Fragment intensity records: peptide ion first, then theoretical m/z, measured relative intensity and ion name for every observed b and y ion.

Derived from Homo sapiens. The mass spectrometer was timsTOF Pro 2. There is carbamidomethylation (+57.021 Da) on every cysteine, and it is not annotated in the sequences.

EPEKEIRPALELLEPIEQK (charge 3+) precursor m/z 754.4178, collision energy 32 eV
- Peak: 275.17 / 58 y2
- Peak: 404.21 / 27 y3
- Peak: 441.74 / 45 b7++
- Peak: 484.24 / 9 b4
- Peak: 549.81 / 20 y9++
- Peak: 606.35 / 79 y10++
- Peak: 613.28 / 27 b5
- Peak: 614.35 / 45 y5
- Peak: 646.85 / 100 b11++
- Peak: 703.39 / 21 b12++
- Peak: 743.39 / 22 y6
- Peak: 768.44 / 10 y13++
- Peak: 824.45 / 55 b14++
- Peak: 824.99 / 27 y14++
- Peak: 889.51 / 42 y15++
- Peak: 994.04 / 9 b17++
- Peak: 1058.07 / 25 b18++
- Peak: 1066.60 / 47 y18++
- Peak: 1098.60 / 33 y9
- Peak: 1518.85 / 11 b13
- Peak: 1647.90 / 19 b14

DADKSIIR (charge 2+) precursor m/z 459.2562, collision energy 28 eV
- Peak: 288.20 / 28 y2
- Peak: 401.29 / 40 y3
- Peak: 488.32 / 100 y4
- Peak: 517.23 / 27 b5
- Peak: 616.41 / 56 y5
- Peak: 630.31 / 13 b6
- Peak: 731.44 / 45 y6
- Peak: 743.39 / 17 b7

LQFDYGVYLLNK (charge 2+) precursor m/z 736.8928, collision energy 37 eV
- Peak: 242.15 / 58 b2
- Peak: 374.24 / 65 y3
- Peak: 389.22 / 44 b3
- Peak: 487.32 / 67 y4
- Peak: 650.39 / 70 y5
- Peak: 667.31 / 67 b5
- Peak: 749.46 / 64 y6
- Peak: 806.48 / 100 y7
- Peak: 969.54 / 94 y8
- Peak: 1084.57 / 32 y9
- Peak: 1231.64 / 32 y10

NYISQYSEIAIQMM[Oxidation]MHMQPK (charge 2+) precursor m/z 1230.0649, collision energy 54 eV
- Peak: 391.20 / 99 b3
- Peak: 478.23 / 52 b4
- Peak: 503.26 / 35 y4
- Peak: 606.29 / 26 b5
- Peak: 640.32 / 100 y5
- Peak: 769.35 / 15 b6
- Peak: 771.36 / 58 y6
- Peak: 1049.44 / 44 y8
- Peak: 1098.51 / 14 b9
- Peak: 1177.50 / 40 y9
- Peak: 1290.58 / 30 y10
- Peak: 1361.62 / 41 y11
- Peak: 1474.70 / 29 y12
- Peak: 1603.75 / 27 y13

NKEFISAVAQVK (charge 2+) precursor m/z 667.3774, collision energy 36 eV
- Peak: 243.15 / 73 b2
- Peak: 372.19 / 77 b3
- Peak: 374.24 / 89 y3
- Peak: 445.28 / 85 y4
- Peak: 544.35 / 41 y5
- Peak: 615.38 / 47 y6
- Peak: 632.34 / 34 b5
- Peak: 702.41 / 85 y7
- Peak: 790.41 / 46 b7
- Peak: 815.50 / 58 y8
- Peak: 960.51 / 18 b9
- Peak: 962.57 / 100 y9
- Peak: 1091.61 / 31 y10

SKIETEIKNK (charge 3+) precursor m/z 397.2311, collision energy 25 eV
- Peak: 216.13 / 85 b2
- Peak: 389.25 / 100 y3
- Peak: 458.26 / 73 b4
- Peak: 487.78 / 63 y8++
- Peak: 631.38 / 59 y5
- Peak: 861.47 / 83 y7

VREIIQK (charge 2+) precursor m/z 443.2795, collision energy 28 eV
- Peak: 256.18 / 18 b2
- Peak: 275.17 / 4 y2
- Peak: 385.22 / 49 b3
- Peak: 388.26 / 10 y3
- Peak: 498.30 / 99 b4
- Peak: 611.39 / 100 b5
- Peak: 630.38 / 8 y5
- Peak: 739.45 / 31 b6
- Peak: 786.48 / 10 y6

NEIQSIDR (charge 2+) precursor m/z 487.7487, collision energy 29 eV
- Peak: 244.09 / 53 b2
- Peak: 290.15 / 5 y2
- Peak: 357.18 / 38 b3
- Peak: 403.23 / 44 y3
- Peak: 490.26 / 49 y4
- Peak: 572.27 / 28 b5
- Peak: 618.32 / 100 y5
- Peak: 731.40 / 40 y6
- Peak: 860.45 / 13 y7

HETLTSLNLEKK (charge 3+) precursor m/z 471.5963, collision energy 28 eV
- Peak: 275.21 / 31 y2
- Peak: 368.16 / 100 b3
- Peak: 404.25 / 16 y3
- Peak: 416.25 / 75 y7++
- Peak: 481.24 / 7 b4
- Peak: 505.27 / 33 b9++
- Peak: 517.33 / 78 y4
- Peak: 523.32 / 24 y9++
- Peak: 582.29 / 30 b5
- Peak: 631.38 / 34 y5
- Peak: 669.32 / 15 b6
- Peak: 744.46 / 33 y6
- Peak: 831.49 / 15 y7
- Peak: 896.45 / 30 b8

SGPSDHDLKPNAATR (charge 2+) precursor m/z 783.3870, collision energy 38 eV
- Peak: 276.17 / 46 y2
- Peak: 581.23 / 100 b6
- Peak: 629.34 / 62 y6
- Peak: 696.26 / 90 b7
- Peak: 757.43 / 16 y7
- Peak: 809.34 / 16 b8
- Peak: 870.52 / 62 y8
- Peak: 985.54 / 79 y9
- Peak: 1290.61 / 16 b13